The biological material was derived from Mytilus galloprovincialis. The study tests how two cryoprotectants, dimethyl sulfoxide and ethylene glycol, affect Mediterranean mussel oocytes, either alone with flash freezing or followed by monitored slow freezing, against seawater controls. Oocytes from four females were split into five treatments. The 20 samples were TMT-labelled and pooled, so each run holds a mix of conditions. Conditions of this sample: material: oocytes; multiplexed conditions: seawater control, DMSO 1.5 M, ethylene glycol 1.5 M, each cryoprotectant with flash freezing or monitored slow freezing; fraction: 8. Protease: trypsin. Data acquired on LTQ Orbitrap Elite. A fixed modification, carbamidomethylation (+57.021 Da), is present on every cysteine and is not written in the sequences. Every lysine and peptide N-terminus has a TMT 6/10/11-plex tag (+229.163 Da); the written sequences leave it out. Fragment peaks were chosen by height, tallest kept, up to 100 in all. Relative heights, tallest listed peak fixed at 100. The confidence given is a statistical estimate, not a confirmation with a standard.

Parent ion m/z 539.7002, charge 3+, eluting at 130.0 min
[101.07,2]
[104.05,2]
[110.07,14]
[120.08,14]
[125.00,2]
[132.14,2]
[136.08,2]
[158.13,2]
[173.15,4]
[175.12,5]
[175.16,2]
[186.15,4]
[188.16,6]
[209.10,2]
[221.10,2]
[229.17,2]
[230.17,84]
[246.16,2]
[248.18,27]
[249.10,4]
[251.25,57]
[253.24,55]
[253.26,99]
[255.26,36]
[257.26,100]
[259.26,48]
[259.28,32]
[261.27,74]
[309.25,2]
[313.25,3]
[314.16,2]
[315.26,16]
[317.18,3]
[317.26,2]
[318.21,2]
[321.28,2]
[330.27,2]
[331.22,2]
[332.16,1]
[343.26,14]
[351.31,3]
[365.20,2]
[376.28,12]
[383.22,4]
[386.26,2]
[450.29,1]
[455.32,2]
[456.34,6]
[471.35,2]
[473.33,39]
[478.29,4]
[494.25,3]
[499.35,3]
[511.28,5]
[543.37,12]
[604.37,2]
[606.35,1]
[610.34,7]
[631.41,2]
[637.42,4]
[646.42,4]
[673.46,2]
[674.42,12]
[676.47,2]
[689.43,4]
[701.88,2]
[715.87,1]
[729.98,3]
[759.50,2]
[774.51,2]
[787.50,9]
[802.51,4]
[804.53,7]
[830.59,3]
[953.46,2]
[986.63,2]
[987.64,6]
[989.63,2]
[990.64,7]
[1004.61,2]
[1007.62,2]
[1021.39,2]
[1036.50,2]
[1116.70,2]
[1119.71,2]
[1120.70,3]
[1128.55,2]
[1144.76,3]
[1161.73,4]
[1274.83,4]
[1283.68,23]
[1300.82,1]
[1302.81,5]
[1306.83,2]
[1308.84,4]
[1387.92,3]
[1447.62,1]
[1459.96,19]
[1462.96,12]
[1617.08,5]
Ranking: {"ILSMLKPK": "90%"}
PTMs: only the fixed ones | Protein: Leucyl aminopeptidase (MGAL_10B063438, A0A8B6EFR5) | Residues: 302-309 | Taxon: Mytilus galloprovincialis | Observed mass: 1616.079 Da
Peak labels: 104.05 (imm. M), 230.17 (whole tag), 315.26 (a1), 343.26 (b1), 376.28 (y1), 455.32 (y2-H2O), 456.34 (b2), 473.33 (y2), 543.37 (b3), 646.42 (a4), 674.42 (b4), 787.50 (b5), 830.59 (y3), 1144.76 (b6), 1274.83 (y7), 1617.08 (precursor)